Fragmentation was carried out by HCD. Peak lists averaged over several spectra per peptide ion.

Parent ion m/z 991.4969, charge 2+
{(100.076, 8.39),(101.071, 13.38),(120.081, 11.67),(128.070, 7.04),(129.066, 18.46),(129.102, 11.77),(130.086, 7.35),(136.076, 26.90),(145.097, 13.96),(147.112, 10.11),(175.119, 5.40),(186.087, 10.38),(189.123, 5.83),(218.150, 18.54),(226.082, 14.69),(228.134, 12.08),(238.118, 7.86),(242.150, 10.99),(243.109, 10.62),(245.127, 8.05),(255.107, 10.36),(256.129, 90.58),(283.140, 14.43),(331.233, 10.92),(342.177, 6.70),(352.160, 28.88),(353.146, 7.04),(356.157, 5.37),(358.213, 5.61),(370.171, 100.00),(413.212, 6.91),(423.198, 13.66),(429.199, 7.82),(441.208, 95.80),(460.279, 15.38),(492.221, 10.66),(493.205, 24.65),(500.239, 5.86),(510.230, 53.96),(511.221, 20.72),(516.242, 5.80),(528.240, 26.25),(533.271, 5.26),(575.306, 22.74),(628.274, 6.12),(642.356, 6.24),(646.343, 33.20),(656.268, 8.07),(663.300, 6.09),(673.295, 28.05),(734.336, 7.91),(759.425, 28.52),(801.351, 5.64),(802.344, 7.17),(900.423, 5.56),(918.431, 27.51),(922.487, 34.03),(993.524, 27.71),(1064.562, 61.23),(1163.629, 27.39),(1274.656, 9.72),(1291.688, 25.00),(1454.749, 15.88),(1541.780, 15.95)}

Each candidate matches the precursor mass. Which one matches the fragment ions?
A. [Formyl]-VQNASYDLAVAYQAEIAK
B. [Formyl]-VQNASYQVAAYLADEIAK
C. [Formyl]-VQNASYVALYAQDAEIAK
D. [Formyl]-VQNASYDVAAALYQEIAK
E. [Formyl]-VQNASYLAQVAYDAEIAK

[Formyl]-VQNASYQVAAYLADEIAK, candidate B.

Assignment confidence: very strong, 99%
Peaks accounted for:
ion	m/z
y1	147.112
y2	218.150
y3	331.233
y4	460.279
y5	575.306
y6	646.343
y7	759.425
y8	922.487
y9	993.524
y10	1064.562
y11	1163.629
y12	1291.688
y13	1454.749
y14	1541.780
b1	128.070
b2	256.129
b3	370.171
b4	441.208
b5	528.240
b8	918.431
y1-H2O	129.102
y1-NH3	130.086
y12-NH3	1274.656
b2-H2O	238.118
b3-H2O	352.160
b3-NH3	353.146
b4-H2O	423.198
b5-H2O	510.230
b6-H2O	673.295
b7-H2O	801.351
b8-H2O	900.423
a1	100.076
a2	228.134
a3	342.177
a4	413.212
a5	500.239
internal NA	186.087
internal VAA	242.150
internal QN	243.109
internal LADE	429.199
imm. Q	101.071
imm. Y	136.076